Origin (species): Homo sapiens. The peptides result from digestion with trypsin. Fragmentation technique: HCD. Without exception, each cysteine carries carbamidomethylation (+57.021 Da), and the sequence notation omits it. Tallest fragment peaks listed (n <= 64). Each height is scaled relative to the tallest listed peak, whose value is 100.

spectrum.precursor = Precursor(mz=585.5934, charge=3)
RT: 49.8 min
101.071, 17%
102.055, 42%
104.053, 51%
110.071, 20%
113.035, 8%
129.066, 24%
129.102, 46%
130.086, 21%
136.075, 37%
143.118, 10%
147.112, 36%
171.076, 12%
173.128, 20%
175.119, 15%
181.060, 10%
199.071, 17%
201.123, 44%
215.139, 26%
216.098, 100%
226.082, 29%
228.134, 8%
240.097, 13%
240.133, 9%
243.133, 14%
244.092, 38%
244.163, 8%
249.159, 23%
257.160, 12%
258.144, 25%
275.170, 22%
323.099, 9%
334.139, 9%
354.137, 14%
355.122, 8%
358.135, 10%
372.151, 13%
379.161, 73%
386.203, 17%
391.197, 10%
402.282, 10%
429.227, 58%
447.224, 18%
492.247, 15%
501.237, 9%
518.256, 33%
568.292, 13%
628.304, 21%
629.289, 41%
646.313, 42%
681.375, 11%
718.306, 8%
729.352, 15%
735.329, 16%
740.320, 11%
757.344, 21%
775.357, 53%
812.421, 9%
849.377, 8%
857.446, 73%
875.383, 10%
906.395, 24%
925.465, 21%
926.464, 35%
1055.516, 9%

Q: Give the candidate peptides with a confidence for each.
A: TNYINENMEQNEQK (almost certain, 99%)

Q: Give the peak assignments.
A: b(2)+ at 216.098; b(3)+ at 379.161; y(6)+ at 775.357; immonium M at 104.053; y(1)-H2O+ at 129.102; immonium E at 102.055; y(5)+ at 646.313; y(5)-NH3+ at 629.289; int(NE) at 244.092; immonium Y at 136.075; y(1)+ at 147.112; y(4)+ at 518.256; int(NE-H2O) at 226.082; y(2)-NH3+ at 258.144; y(7)+ at 906.395; y(2)+ at 275.170; y(6)-H2O+ at 757.344; y(5)-H2O+ at 628.304; y(1)-NH3+ at 130.086; y(3)-H2O+ at 386.203; b(2)-NH3+ at 199.071; immonium Q at 101.071; b(6)+ at 735.329; b(4)+ at 492.247; int(EQN-H2O) at 354.137; int(EQN) at 372.151; y(2)-H2O+ at 257.160; int(NYI) at 391.197; int(NEN) at 358.135; b(6)-NH3+ at 718.306; b(7)+ at 849.377; int(IN) at 228.134

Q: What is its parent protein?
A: Leucine-rich repeat-containing protein 37B (LRRC37B, Q96QE4), residues 873 to 886.

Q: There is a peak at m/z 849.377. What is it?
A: The peak at m/z 849.377 is the ion b(7)+, which here means the first 7 residues (TNYINEN), charge 1+.